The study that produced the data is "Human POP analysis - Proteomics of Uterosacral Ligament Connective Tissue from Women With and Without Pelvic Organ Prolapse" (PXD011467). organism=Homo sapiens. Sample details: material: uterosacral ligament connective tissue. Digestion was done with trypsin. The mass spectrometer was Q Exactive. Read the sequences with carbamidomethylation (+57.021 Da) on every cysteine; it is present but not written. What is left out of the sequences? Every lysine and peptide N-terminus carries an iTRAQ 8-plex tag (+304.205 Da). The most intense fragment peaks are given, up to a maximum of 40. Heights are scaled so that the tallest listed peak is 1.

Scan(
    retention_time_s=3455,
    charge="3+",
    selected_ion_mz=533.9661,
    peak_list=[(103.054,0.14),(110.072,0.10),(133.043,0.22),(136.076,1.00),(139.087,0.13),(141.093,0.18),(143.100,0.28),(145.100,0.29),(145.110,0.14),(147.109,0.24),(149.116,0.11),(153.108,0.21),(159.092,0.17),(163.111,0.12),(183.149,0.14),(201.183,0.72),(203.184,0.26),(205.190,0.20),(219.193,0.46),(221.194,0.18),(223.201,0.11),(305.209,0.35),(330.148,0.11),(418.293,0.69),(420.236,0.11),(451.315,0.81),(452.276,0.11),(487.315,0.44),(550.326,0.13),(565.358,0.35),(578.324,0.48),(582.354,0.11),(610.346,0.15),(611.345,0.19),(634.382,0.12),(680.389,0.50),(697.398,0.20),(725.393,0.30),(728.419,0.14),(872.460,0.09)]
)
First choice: LCFFYNK 99%
Chemical formula: C62[13C]14H114N16[15N]2O17S
Intensity explained: 44%
Source protein: Afamin (AFM, P43652)
Position in protein: 123-129
Species: Homo sapiens
Measured neutral mass: 1598.876 Da
Interpreted peaks: 451.315 = y1+, 565.358 = y2+, 728.419 = y3+, 418.293 = b1+, 578.324 = b2+, 725.393 = b3+, 872.460 = b4+, 550.326 = a2+, 697.398 = a3+, 133.043 = immonium C(cam), 136.076 = immonium Y, 305.209 = tag ion